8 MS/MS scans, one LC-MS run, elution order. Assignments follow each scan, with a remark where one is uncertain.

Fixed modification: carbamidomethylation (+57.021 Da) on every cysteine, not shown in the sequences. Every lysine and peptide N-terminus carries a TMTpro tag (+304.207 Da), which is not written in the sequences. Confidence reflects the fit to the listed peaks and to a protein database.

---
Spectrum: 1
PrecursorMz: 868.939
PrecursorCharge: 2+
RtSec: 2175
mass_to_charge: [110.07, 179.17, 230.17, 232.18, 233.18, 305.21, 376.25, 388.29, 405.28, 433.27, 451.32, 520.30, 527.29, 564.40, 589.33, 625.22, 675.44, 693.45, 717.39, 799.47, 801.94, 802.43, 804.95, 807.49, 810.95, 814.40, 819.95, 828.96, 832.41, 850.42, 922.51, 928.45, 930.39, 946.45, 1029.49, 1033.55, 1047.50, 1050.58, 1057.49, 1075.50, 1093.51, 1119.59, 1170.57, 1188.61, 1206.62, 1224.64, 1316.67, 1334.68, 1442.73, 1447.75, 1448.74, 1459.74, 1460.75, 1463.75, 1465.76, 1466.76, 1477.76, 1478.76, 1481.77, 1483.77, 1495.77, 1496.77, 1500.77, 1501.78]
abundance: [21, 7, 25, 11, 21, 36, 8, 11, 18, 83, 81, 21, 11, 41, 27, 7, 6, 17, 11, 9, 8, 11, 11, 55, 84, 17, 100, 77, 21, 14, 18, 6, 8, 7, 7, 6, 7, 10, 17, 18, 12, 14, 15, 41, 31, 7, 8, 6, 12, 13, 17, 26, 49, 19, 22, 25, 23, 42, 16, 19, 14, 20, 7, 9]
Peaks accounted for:
451.32: y1 +K
564.40: y2 +L
693.45: y3 +E
807.49: y4 +N
922.51: y5 +D
1050.58: y6 +Q
433.27: b1 +Q
520.30: b2 +S
930.39: b5 +S[Phospho]QD
675.44: y3-H2O
1033.55: y6-NH3
1119.59: y7-H3PO4
1206.62: y8-H3PO4
589.33: b3-H3PO4
717.39: b4-H3PO4
832.41: b5-H3PO4
946.45: b6-H3PO4
1075.50: b7-H3PO4
405.28: a1
819.95: p-H3PO4^2
305.21: intact tag
Possible peptides:
* QSS[Phospho]QDNELK: firm, 99%
Formula: C57[13C]14H120N15[15N]4O28P | Bond coverage: 8 of 8 | Residues whose order the peaks leave open: none

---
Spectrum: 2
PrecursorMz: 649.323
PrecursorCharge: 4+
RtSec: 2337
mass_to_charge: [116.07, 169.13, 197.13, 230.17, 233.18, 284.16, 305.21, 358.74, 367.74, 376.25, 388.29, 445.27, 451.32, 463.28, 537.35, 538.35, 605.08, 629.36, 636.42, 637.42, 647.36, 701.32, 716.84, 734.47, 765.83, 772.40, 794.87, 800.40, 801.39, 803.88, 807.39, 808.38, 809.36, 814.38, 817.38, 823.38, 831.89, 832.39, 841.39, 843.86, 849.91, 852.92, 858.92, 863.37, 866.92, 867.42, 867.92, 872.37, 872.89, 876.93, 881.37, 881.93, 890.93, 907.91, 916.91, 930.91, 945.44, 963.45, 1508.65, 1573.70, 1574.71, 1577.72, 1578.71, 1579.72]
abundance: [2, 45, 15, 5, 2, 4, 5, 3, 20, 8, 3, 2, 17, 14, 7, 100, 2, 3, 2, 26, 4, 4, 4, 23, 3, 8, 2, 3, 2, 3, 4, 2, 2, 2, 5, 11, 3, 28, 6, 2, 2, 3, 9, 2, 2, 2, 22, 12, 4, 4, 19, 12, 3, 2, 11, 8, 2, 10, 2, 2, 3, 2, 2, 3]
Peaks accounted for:
451.32: y1 +K
538.35: y2 +S
637.42: y3 +V
734.47: y4 +P
367.74: y4^2
376.25: b1 +A
463.28: b2 +S
807.39: b5 +PSC
765.83: b11^2
881.37: b14^2 +SSG
930.91: b15^2 +V
358.74: y4-H2O^2
445.27: b2-H2O
629.36: b4-H2O
963.45: b7-H3PO4
716.84: b11-H3PO4^2
803.88: b13-H3PO4^2
843.86: b13-H2O^2
832.39: b14-H3PO4^2
872.37: b14-H2O^2
881.93: b15-H3PO4^2
169.13: int. VP-CO
197.13: int. VP
284.16: int. PVS
305.21: intact tag
Possible peptides:
* ASPSCSS[Phospho]PTRDSSGVPVSK: fair, 75%
* ASPSCS[Phospho]SPTRDSSGVPVSK: speculative, 20%
* ASPSCSSPT[Phospho]RDSSGVPVSK: speculative, 5%
Same sequence; the site is what is uncertain.

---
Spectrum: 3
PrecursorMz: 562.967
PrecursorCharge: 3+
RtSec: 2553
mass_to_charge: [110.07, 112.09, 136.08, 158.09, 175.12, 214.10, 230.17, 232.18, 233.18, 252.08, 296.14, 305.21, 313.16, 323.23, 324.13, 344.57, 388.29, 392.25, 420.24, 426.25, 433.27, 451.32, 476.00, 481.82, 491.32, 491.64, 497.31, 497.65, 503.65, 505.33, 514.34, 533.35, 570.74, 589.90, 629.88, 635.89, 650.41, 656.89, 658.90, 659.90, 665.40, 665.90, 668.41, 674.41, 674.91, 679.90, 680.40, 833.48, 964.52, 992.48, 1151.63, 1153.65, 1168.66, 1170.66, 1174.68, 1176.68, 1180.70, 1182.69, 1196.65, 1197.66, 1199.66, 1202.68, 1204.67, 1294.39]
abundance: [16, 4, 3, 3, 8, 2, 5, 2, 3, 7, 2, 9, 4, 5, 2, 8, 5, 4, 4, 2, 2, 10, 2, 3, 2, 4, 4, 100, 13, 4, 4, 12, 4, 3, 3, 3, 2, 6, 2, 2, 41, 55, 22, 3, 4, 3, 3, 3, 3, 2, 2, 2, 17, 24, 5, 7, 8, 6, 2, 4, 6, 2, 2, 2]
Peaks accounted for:
175.12: y1 +R
392.25: b1 +S
505.33: b2 +L
533.35: b4^2 +QK
589.90: b5^2 +L
158.09: y1-NH3
1197.66: y7-H3PO4
112.09: R-NH3 immonium
305.21: intact tag
Possible peptides:
* SLQKLS[Phospho]S[Phospho]R: good, 90%
Formula: C54[13C]14H123N15[15N]4O25P2 | Bond coverage: 5 of 7 | Residues whose order the peaks leave open: Q3-K4

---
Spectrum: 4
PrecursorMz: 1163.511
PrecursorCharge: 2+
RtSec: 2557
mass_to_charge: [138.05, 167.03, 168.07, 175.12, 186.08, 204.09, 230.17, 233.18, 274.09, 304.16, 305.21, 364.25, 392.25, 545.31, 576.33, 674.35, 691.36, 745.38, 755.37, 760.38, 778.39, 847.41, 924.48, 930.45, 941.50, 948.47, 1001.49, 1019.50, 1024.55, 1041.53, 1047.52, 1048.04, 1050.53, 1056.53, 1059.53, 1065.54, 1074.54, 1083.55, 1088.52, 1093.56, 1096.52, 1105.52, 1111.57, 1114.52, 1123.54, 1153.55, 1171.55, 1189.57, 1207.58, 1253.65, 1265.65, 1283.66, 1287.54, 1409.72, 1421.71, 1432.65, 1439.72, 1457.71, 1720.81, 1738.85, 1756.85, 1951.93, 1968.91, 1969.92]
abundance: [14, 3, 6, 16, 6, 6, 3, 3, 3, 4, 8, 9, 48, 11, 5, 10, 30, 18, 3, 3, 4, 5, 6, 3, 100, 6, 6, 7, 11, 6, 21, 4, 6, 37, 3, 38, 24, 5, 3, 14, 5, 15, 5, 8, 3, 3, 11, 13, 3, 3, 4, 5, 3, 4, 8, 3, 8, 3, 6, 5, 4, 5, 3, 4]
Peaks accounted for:
175.12: y1 +R
304.16: y2 +E
545.31: y4 +QI
674.35: y5 +E
745.38: y6 +A
941.50: y8 +PV
392.25: b1 +S
576.33: b3 +PS
691.36: b4 +D
778.39: b5 +S
924.48: y8-NH3
1024.55: y9-H3PO4
1111.57: y10-H3PO4
1283.66: y12-H3PO4
760.38: b5-H2O
847.41: b6-H3PO4
948.47: b7-H3PO4
1019.50: b8-H3PO4
1287.54: b10-H3PO4
364.25: a1
1114.52: p-H3PO4^2
305.21: intact tag
Possible peptides:
* SPSDSS[Phospho]TAST[Phospho]PVAEQIER: good, 90%
Formula: C83[13C]7H151N23[15N]2O42P2 | Bond coverage: 10 of 17 | Residues whose order the peaks leave open: P2-S3, S6-T10, P11-V12, Q15-I16

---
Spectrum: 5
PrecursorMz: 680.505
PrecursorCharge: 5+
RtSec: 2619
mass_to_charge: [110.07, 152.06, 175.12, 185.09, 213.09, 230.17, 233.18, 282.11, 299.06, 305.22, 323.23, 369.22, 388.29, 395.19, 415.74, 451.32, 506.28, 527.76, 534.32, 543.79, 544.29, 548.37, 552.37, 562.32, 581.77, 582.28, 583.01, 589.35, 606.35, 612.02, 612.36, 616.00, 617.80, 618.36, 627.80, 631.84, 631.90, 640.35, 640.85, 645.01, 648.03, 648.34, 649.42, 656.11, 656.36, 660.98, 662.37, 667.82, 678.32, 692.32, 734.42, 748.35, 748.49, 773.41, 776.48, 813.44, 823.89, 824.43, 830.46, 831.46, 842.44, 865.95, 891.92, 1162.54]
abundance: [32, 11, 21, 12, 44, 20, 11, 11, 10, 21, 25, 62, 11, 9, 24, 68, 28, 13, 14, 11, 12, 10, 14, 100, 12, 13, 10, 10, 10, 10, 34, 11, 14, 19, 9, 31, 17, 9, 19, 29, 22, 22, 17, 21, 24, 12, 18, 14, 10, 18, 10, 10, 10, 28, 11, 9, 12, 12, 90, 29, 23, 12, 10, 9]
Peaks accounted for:
175.12: y1 +R
369.22: y3 +PP
506.28: y4 +H
662.37: y6 +GV
830.46: y8 +PA
415.74: y8^2
1162.54: y11 +GCD
581.77: y11^2
667.82: y13^2 +TA
562.32: b3 +AGE
773.41: b5 +PN
813.44: y8-NH3
842.44: b6-H3PO4
534.32: a3
110.07: H immonium
305.22: intact tag
582.28: y11^2 isotope
Possible peptides:
* AGEPNS[Phospho]PDAEEANSPDVTAGCDPAGVHPPR: good, 90%
Formula: C131[13C]7H214N39[15N]2O55PS | Bond coverage: 9 of 29 | Residues whose order the peaks leave open: A1-E3, P4-N5, S6-V17, T18-A19, G20-D22, P23-A24, G25-V26

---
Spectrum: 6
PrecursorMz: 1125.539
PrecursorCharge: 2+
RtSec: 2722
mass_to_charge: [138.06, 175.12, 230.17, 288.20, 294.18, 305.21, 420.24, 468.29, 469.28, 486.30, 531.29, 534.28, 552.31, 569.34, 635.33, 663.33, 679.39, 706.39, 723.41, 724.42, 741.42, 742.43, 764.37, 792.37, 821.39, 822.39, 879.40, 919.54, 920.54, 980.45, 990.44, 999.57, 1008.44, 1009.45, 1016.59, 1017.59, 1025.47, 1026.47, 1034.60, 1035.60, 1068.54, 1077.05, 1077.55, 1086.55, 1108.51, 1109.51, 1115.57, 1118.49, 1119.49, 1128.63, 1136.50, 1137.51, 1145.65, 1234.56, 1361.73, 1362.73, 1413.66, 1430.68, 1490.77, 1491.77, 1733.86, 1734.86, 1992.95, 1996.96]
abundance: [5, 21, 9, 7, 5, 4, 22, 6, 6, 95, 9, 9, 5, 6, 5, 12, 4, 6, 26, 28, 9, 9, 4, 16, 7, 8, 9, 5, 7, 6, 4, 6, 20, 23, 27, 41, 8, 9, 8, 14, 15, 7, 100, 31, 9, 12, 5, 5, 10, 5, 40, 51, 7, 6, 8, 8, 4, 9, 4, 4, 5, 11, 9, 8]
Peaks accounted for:
175.12: y1 +R
288.20: y2 +L
486.30: y4 +PT
821.39: y7 +PGT[Phospho]
420.24: b1 +D
534.28: b2 +N
663.33: b3 +E
792.37: b4 +E
879.40: b5 +S
1008.44: b6 +E
1136.50: b7 +Q
468.29: y4-H2O
469.28: y4-NH3
569.34: y5-H3PO4
723.41: y7-H3PO4
919.54: y9-H3PO4
1016.59: y10-H3PO4
990.44: b6-H2O
1118.49: b7-H2O
635.33: a3
764.37: a4
980.45: a6
1108.51: a7
294.18: int. PPV
305.21: intact tag
1009.45: b6 isotope
1137.51: b7 isotope
Possible peptides:
* DNEESEQPPVPGT[Phospho]PTLR: firm, 99%
Formula: C86[13C]7H150N23[15N]2O37P | Bond coverage: 11 of 16 | Residues whose order the peaks leave open: P8-V10, P11-T13, P14-T15

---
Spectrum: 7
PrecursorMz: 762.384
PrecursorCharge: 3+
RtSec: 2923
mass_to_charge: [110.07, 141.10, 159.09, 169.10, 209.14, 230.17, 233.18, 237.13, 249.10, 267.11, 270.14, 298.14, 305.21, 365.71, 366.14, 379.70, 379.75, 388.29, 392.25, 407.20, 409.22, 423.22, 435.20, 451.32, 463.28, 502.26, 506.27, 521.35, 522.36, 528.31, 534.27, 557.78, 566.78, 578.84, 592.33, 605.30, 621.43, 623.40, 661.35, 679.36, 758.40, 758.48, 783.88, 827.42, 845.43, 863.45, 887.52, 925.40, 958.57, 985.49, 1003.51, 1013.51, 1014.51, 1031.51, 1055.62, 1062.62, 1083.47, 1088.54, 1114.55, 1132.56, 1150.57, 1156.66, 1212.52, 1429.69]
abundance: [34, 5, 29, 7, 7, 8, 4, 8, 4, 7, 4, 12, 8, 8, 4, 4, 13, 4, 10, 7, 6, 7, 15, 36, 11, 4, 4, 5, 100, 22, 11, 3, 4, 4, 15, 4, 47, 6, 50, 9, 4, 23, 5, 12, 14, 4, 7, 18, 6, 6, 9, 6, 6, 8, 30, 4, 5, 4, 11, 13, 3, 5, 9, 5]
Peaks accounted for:
451.32: y1 +K
522.36: y2 +A
621.43: y3 +V
758.48: y4 +H
379.75: y4^2
887.52: y5 +E
958.57: y6 +A
1055.62: y7 +P
528.31: y7^2
1156.66: y8 +T
578.84: y8^2
392.25: b1 +S
463.28: b2 +A
592.33: b3 +E
661.35: b4-H3PO4
758.40: b5-H3PO4
845.43: b6-H3PO4
925.40: b6-H2O
1031.51: b7-H3PO4
1132.56: b8-H3PO4
1212.52: b8-H2O
1429.69: b11-H3PO4
783.88: b12-H3PO4^2
141.10: int. PA-CO
169.10: int. PA
209.14: int. HV-CO
237.13: int. HV
249.10: int. EH-H2O
267.11: int. EH
270.14: int. TPA
298.14: int. PAE
435.20: int. PAEH
534.27: int. PAEHV
605.30: int. PAEHVA
110.07: H immonium
159.09: W immonium
305.21: intact tag
Possible peptides:
* SAES[Phospho]PSWTPAEHVAK: good, 90%
* SAESPS[Phospho]WTPAEHVAK: speculative, 10%
Same sequence; the site is what is uncertain.
Formula: C86[13C]14H156N21[15N]4O33P | Bond coverage: 11 of 14 | Residues whose order the peaks leave open: S4-W7

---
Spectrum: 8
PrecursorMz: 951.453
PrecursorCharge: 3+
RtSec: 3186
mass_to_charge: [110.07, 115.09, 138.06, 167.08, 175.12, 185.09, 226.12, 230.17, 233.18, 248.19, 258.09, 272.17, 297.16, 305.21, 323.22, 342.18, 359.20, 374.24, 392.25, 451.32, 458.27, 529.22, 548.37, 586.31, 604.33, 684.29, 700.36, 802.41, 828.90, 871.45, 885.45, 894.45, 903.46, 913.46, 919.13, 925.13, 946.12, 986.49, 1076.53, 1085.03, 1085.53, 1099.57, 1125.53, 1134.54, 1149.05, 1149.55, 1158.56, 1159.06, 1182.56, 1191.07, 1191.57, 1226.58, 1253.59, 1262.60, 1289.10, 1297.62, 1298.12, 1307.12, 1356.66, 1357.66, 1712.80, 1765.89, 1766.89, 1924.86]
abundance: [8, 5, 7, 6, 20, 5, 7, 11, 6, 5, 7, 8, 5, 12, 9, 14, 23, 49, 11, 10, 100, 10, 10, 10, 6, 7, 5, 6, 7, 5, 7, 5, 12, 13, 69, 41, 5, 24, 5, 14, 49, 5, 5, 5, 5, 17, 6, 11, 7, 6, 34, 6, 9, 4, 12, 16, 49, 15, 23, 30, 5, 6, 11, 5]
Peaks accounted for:
175.12: y1 +R
359.20: y3 +PS
458.27: y4 +V
802.41: y7 +TQD
986.49: y9 +PS
1099.57: y10 +L
1356.66: y12 +PC
1765.89: y16
1085.03: y19^2 +SCR
1191.07: y21^2 +PD
684.29: b3 +S[Phospho]PD
342.18: y3-NH3
1076.53: y19-NH3^2
1182.56: y21-NH3^2
586.31: b3-H3PO4
1149.05: b18-H3PO4^2
297.16: int. PQA
529.22: int. PSTQD
305.21: intact tag
1357.66: y12 isotope
1766.89: y16 isotope
Possible peptides:
* S[Phospho]PDSCRPQALPCLPSTQDVPSR: good, 90%
Formula: C109[13C]7H192N33[15N]2O42PS2 | Bond coverage: 10 of 21 | Residues whose order the peaks leave open: P2-D3, S4-R6, P7-L10, P11-C12, P14-S15, T16-D18, P20-S21

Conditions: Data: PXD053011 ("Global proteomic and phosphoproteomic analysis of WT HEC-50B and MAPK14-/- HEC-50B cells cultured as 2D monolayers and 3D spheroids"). The sample material stems from Homo sapiens. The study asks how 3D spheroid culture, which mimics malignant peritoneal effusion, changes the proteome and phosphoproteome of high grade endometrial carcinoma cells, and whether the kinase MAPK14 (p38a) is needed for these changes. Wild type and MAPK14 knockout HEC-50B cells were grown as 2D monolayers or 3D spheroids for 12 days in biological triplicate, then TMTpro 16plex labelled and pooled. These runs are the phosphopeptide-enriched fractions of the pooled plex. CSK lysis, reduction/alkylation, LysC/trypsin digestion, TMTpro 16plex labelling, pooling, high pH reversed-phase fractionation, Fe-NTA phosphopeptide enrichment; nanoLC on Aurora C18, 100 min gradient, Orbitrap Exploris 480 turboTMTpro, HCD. Sample conditions: strain: HEC-50B; material: cells; time: 12 days culture; extract: phosphopeptides (Fe-NTA enrichment); mixed conditions: wild type and MAPK14 knockout, 2D monolayer and 3D spheroid; fraction: 2. The protease used was trypsin. Mass spectrometer: Orbitrap Exploris 480. Fragmentation method: HCD.